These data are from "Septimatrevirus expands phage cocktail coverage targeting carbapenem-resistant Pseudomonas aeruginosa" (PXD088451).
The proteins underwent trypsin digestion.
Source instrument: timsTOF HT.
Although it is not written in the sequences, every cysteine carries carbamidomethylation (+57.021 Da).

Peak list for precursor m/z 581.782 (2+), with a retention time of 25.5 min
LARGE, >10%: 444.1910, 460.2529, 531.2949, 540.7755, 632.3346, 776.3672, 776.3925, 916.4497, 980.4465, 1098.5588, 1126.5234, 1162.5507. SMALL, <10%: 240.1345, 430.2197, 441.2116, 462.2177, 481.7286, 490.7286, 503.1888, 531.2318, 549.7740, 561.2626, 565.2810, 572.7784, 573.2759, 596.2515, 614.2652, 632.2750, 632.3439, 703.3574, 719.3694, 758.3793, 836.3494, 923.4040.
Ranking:
1. [Formyl]-AVGMGSTAPTSR - 40%
Precursor neutral mass: 1161.549 Da
Labelled peaks:
ion	m/z
b5	444.1910
y4	460.2529
b6	531.2318
y5	531.2949
prec-H2O++	572.7784
prec-NH3++	573.2759
b7-H2O	614.2652
b7	632.2750
y6	632.3346
y7	719.3694
y8-H2O	758.3793
y8	776.3925
prec	1162.5507